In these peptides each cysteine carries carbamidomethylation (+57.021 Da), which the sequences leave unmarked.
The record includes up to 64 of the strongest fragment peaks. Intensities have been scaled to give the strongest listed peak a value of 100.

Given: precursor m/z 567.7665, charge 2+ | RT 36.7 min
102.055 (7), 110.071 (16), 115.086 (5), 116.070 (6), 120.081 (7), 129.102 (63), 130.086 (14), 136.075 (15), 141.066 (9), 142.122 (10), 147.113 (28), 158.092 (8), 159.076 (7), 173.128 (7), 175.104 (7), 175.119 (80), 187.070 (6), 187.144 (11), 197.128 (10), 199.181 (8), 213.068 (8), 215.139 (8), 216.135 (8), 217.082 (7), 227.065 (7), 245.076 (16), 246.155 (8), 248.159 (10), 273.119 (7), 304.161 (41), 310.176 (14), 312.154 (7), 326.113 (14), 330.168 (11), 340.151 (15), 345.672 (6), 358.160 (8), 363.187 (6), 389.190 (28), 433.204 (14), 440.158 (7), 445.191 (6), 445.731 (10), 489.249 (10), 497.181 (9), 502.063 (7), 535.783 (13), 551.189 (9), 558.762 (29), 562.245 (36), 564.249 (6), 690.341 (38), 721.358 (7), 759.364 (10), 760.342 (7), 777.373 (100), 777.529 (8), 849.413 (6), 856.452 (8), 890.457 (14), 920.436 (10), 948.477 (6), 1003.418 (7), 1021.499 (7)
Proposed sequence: [Formyl]-ESLSKEEER, highly likely, 90%
PTMs: formylation on the N-terminus
Molecular formula: C45H75N13O21
Error: -1.4 ppm
Backbone bonds with an ion: 8 of 8
Protein: Iron-sulfur clusters transporter ABCB7, mitochondrial (Abcb7, Q61102)
Protein positions: 725-733
Protein's organism: Mus musculus
Assigned peaks: Imm-E at 102.055, y1-NH3 at 158.092, y1 at 175.119, internal SK at 216.135, a2 at 217.082, b2-H2O at 227.065, b2 at 245.076, y2 at 304.161, a3 at 330.168, b3-H2O at 340.151, y5²⁺ at 345.672, b3 at 358.160, y6²⁺ at 389.190, y3 at 433.204, b4 at 445.191, y7²⁺ at 445.731, y8²⁺ at 489.249, precursor-H2O²⁺ at 558.762, y4 at 562.245, y5 at 690.341, y6-H2O at 759.364, y6-NH3 at 760.342, y6 at 777.373, y7 at 890.457

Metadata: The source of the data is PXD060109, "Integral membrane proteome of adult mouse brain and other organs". The sample was sourced from Mus musculus. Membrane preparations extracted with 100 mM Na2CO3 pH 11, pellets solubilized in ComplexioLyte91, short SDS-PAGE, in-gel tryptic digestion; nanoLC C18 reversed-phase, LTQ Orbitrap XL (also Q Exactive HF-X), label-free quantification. Conditions of this sample: genotype: wild type; material: heart; extract: integral membrane fraction (carbonate-extracted); time: adult. Digest: trypsin.